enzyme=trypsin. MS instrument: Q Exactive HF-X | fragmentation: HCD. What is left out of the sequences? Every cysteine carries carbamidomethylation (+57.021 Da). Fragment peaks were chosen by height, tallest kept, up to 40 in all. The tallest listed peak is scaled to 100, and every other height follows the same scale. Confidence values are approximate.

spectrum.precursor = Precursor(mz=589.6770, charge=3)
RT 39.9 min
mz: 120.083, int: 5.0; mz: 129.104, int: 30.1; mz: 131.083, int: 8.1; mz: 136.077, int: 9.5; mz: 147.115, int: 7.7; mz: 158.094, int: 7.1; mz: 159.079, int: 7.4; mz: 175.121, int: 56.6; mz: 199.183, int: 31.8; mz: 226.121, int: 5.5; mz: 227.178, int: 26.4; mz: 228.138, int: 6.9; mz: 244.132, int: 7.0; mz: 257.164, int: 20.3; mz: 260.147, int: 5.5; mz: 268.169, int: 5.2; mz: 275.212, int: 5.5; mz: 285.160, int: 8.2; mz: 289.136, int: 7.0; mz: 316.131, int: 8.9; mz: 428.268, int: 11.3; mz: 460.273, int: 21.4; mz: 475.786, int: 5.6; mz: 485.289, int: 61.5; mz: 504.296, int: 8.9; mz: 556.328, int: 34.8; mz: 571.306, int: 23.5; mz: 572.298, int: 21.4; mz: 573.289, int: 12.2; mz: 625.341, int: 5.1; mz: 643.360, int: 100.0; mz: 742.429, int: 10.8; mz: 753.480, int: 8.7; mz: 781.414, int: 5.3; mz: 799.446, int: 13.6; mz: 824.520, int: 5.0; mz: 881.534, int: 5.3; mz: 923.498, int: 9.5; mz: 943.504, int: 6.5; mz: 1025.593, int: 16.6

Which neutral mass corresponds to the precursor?
1766.009 Da [(m/z − 1.00728) × 3].

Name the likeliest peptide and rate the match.
ILMKPAVAGSGVSAGGPVR
Estimated probability: 99%
Runners-up: none found

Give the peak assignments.
SA-CO internal 131.08 | y1-NH3 158.09 | SA internal 159.08 | y1 175.12 | a2 199.18 | SGV-H2O internal 226.12 | b2 227.18 | VAG internal 228.14 | SGV internal 244.13 | y2-NH3 257.16 | MK internal 260.15 | PAV internal 268.17 | y4 428.27 | b10-H2O(2+) 475.79 | y5 485.29 | b11-H2O(2+) 504.30 | y6 556.33 | y7 643.36 | y8 742.43 | b7 753.48 | y9 799.45 | b8 824.52 | b9 881.53 | y11 943.50 | b11 1025.59

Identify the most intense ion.
Peak m/z 643.360 -> y7: the last 7 residues (SAGGPVR), charge 1+.

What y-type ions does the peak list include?
y1, y4, y5, y6, y7, y8, y9 and y11.

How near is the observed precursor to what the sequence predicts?
The theoretical value, m/z 589.6697, yields a relative error of +12.4 ppm.